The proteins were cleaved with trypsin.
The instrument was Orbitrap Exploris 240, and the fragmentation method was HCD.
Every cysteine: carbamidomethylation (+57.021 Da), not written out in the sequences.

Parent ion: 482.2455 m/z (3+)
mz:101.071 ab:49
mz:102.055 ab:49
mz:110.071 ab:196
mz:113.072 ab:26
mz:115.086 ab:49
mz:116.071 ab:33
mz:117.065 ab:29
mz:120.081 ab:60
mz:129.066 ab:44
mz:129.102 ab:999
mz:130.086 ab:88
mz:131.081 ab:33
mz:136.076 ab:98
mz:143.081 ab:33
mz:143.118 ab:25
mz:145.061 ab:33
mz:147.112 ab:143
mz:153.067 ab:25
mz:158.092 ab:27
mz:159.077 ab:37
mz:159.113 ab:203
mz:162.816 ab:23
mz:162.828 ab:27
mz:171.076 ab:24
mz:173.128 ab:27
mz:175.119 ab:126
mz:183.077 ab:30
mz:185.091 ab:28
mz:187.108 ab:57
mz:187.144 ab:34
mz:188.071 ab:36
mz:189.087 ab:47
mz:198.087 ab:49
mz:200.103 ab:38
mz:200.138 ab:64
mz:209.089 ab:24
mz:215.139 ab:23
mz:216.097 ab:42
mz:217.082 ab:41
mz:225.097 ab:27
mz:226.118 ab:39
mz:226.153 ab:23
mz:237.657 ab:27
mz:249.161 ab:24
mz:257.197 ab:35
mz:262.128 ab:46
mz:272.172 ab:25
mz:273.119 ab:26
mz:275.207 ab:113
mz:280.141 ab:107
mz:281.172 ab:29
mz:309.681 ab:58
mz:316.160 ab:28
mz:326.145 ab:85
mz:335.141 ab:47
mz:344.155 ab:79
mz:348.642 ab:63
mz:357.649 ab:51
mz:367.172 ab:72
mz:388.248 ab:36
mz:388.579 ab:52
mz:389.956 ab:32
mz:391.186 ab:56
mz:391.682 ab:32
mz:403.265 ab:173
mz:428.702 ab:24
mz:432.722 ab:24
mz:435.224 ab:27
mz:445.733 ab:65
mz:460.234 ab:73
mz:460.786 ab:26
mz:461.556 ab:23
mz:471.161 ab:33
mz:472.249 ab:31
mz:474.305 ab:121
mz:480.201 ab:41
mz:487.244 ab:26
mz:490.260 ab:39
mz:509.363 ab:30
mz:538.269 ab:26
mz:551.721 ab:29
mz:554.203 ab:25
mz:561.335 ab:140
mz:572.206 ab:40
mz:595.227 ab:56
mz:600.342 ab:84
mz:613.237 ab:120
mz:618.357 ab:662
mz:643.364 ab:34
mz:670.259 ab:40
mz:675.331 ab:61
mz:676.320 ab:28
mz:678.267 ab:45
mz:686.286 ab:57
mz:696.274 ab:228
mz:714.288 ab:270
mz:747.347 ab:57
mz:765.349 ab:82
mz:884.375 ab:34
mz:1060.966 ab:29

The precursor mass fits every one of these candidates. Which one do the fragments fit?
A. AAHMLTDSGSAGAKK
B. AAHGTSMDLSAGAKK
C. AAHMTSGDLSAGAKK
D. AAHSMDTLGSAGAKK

D fits best. b and y ions matched to peaks: 11 for A, 9 for B, 9 for C and 15 for D.

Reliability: very strong
Ion assignments: internal AG-CO at 101.071, imm H at 110.071, a2 at 115.086, internal GS-CO at 117.065, internal AG at 129.066, y1-H2O at 129.102, y1-NH3 at 130.086, internal SA-CO at 131.081, b2 at 143.081, internal GS at 145.061, y1 at 147.112, internal SA at 159.077, internal TL-CO at 187.144, internal DT-CO at 189.087, internal GSA-H2O at 198.087, internal AGA at 200.103, internal AK at 200.138, internal TL at 215.139, internal GSA at 216.097, internal DT at 217.082, internal HS at 225.097, y5++ at 237.657, y2-H2O at 257.197, b3-H2O at 262.128, internal GSAG at 273.119, y2 at 275.207, b3 at 280.141, y6++ at 281.172, y7++ at 309.681, b7-H2O++ at 348.642, b7++ at 357.649, b4 at 367.172, y4 at 403.265, internal HSMD at 471.161, y5 at 474.305, b5-H2O at 480.201, y6 at 561.335, b6-H2O at 595.227, y7-H2O at 600.342, b6 at 613.237, y7 at 618.357, a7 at 686.286, b7-H2O at 696.274, b7 at 714.288